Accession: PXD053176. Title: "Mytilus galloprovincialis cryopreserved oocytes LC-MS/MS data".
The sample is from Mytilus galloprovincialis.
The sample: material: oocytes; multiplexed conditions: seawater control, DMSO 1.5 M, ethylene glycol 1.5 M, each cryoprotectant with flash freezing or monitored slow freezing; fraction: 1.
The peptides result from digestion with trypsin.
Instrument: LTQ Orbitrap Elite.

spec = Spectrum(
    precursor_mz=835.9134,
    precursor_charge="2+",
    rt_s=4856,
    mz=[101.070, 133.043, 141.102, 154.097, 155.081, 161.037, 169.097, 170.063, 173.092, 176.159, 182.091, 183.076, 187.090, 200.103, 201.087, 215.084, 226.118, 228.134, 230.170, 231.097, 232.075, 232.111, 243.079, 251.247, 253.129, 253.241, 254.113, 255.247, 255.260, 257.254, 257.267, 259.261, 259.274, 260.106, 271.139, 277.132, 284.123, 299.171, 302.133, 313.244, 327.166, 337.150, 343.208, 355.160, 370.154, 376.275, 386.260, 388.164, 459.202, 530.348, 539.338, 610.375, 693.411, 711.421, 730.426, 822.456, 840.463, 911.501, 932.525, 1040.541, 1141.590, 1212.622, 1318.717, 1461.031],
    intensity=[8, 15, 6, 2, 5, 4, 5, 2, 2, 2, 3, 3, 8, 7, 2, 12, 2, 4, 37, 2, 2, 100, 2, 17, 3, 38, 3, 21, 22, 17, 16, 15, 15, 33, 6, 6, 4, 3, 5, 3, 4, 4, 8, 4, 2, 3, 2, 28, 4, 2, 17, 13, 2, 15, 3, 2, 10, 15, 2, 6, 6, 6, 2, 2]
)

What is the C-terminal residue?
Y = tyrosine.

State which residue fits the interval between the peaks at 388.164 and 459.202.
The interval measures 71.038 and matches alanine (A), residue mass 71.037.

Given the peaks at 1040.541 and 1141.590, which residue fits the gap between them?
Gap: 101.049 | Match: threonine (T) | Residue mass: 101.048

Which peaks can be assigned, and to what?
101.070 -> imm Q, 133.043 -> a1, 155.081 -> internal-AT-H2O, 173.092 -> internal-AT, 183.076 -> internal-EA-H2O, 200.103 -> internal-QA, 201.087 -> internal-EA, 228.134 -> internal-VQ, 230.170 -> whole tag, 231.097 -> internal-TE, 232.111 -> a2, 260.106 -> b2, 271.139 -> internal-QAA, 284.123 -> internal-ATE-H2O, 299.171 -> internal-VQA, 302.133 -> internal-ATE, 370.154 -> b3-H2O, 388.164 -> b3, 459.202 -> b4, 530.348 -> internal-TAK[TMT6plex], 539.338 -> y2, 610.375 -> y3, 693.411 -> y4-H2O, 711.421 -> y4, 822.456 -> y5-H2O, 840.463 -> y5, 911.501 -> y6, 1040.541 -> y7, 1141.590 -> y8, 1212.622 -> y9

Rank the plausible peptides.
C[Carbamidomethyl]VQAATEAETAK[TMT6plex]Y, 99%

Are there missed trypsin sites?
Cleavage did not occur after K12; the total is 1.

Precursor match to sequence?
Referenced to the computed m/z of 835.9165, the error is -3.7 ppm.

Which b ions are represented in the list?
b2, b3 and b4.